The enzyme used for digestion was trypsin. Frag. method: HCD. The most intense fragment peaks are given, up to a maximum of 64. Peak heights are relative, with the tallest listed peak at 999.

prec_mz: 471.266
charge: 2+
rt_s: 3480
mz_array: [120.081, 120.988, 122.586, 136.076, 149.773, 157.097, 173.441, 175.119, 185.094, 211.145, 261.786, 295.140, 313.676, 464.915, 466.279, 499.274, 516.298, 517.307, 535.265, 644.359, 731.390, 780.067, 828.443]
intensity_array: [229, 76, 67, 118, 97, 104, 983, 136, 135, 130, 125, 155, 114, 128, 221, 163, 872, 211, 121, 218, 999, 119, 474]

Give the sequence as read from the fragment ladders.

The precursor m/z of 471.266 at charge 2+ translates to a neutral mass of 940.517 Da.

y series from the C-terminal end, starting value H2O + H+ (19.018):
y1 175.119: +156.101 = R
y(n) 516.298: +341.179 = a gap that this step does not resolve
y(n) 644.359: +128.061 = Q
y(n) 731.390: +87.031 = S
y(n) 828.443: +97.053 = P
MH+ - last y ion: 113.08 = L/I

Putting the steps together: LPSQ{341.179}R. This is not a full sequence. L = Leu or Ile.

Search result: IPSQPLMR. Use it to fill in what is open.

The gap of 341.179 is PLM, calculated 341.177.
The peptide's calculated mass is 940.516 Da.

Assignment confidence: 99%
Assigned peaks:
731.390  y6
516.298  y4
828.443  y7
644.359  y5
499.274  y4-NH3
175.119  y1
185.094  int. PS
211.145  b2
157.097  int. PS-CO